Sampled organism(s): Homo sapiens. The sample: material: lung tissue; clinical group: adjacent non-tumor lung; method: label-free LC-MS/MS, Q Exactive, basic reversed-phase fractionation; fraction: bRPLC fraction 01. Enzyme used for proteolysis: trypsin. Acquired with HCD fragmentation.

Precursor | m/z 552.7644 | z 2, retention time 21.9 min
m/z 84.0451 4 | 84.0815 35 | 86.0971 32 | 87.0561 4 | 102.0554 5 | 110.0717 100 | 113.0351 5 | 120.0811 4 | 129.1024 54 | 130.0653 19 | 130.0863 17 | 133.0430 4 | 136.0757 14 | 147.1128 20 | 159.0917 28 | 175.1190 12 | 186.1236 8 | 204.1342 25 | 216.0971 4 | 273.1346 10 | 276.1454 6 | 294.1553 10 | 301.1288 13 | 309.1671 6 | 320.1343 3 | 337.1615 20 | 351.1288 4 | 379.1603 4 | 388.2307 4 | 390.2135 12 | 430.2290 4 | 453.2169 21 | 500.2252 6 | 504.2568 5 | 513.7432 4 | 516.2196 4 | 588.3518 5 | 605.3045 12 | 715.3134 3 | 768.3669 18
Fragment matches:
147.1128 y1 +K
204.1342 y2 +G
390.2135 y3 +W
504.2568 y4 +N
605.3045 y5 +T
768.3669 y6 +Y
453.2169 y7(2+) +H
337.1615 b3 +[+43.0058]-GVH
500.2252 b4 +Y
715.3134 b6 +TN
129.1024 y1-H2O
130.0863 y1-NH3
186.1236 y2-H2O
309.1671 a3
216.0971 internal TN
273.1346 internal HY-CO
301.1288 internal HY
379.1603 internal YTN
516.2196 internal HYTN
84.0815 immonium K-NH3
87.0561 immonium N
110.0717 immonium H
136.0757 immonium Y
159.0917 immonium W
Hits:
1. [+43.0058]-GVHYTNWGK [99%]
Mods: carbamylation on the N-terminus
Elemental formula: C50H69N15O14
Calculated mass: 1103.5148 Da
Precursor error: -0.5 ppm
Share of listed intensity explained: 78%
Protein: Macrophage mannose receptor 1 (MRC1, P22897)
Species: Homo sapiens
Residues whose order the peaks leave open: G1-V2